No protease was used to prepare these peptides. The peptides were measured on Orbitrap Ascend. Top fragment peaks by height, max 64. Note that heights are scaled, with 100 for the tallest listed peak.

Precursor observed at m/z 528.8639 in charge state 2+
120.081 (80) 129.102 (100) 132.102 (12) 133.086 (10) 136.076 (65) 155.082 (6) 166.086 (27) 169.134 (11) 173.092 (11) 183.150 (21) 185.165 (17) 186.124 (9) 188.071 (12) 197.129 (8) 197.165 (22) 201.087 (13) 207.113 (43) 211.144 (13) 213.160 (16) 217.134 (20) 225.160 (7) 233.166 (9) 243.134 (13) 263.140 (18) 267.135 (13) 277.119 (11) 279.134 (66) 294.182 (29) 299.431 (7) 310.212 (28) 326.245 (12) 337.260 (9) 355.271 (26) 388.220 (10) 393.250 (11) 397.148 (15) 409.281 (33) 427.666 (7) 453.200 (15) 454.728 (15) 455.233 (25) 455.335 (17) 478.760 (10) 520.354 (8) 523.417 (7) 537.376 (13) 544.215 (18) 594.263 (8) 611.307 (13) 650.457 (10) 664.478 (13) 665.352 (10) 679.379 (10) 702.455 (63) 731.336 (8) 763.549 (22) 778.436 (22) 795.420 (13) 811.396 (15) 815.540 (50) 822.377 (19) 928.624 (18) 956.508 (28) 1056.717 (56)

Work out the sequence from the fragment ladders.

From precursor m/z 528.8639 and charge 2+, the neutral mass comes to 1055.713 Da.

y ladder, read from the C-terminal end, beginning with water plus a proton (19.018):
y1 166.086: +147.068 = F
y2 294.182: +128.096 = K
y3 393.250: +99.068 = V
y? 702.455: +309.205 = a gap that this step does not resolve
y? 815.540: +113.085 = L/I
y? 928.624: +113.084 = L/I
From the final y ion to the whole peptide (MH+): 128.10 = K

Reading the b ions from the N-terminus, with a proton (1.007) as the start:
b? 355.271: +354.264 = a gap that this step does not resolve
b? 664.478: +309.207 = a gap that this step does not resolve
b? 763.549: +99.071 = V
Between the last b ion and the whole peptide (MH+ - H2O): 275.16 = a gap consistent with F + K

Combined: KLL(309.207 Da)VKF. These steps give only the mass of each gap. L stands for leucine or isoleucine, which have the same mass.

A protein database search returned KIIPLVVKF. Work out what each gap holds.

309.207 = PLV (calculated 309.205)
Peptide mass: 1055.711 Da (calculated).

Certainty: firm
Fragment assignments: {"y1": 166.09, "y2": 294.18, "y3": 393.25, "y6": 702.46, "y7": 815.54, "y8": 928.62, "b3": 355.27, "b6": 664.48, "b7": 763.55, "b2-NH3": 225.16, "b3-H2O": 337.26, "prec-NH3^2": 520.35, "prec": 1056.72, "internal PLV": 310.21, "internal PLVV": 409.28, "internal PLVVK": 537.38, "F immonium": 120.08}